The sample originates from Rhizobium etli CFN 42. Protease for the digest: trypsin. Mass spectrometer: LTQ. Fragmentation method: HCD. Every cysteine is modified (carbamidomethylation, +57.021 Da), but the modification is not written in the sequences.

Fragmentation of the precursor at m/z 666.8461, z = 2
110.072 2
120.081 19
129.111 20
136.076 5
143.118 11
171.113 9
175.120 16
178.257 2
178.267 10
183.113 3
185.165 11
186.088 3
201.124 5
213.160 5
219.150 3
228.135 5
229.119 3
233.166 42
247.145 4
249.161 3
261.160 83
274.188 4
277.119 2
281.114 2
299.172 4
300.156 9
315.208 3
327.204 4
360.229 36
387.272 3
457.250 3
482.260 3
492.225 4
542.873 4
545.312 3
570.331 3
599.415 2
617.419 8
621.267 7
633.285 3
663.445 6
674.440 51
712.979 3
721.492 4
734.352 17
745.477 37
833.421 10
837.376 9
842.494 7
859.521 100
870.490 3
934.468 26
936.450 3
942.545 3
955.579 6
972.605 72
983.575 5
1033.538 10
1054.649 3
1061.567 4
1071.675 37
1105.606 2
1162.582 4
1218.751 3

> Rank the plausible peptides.
1. GLEVTVIEMADR (0.98)

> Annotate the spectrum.
934.468 [y8] | 734.352 [y6] | 175.120 [y1] | 143.118 [a2] | 833.421 [y7] | 1033.538 [y9] | 171.113 [b2] | 300.156 [b3] | 621.267 [y5] | 492.225 [y4] | 1162.582 [y10] | 482.260 [b5-H2O]

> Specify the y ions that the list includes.
y1, y4, y5, y6, y7, y8, y9 and y10.

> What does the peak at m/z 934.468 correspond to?
The signal at m/z 934.468 is annotated y8: the last 8 residues (TVIEMADR), charge 1+.

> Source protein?
Probable ferredoxin reductase protein (RHE_CH01347, Q2KAI5), residues 168 to 179.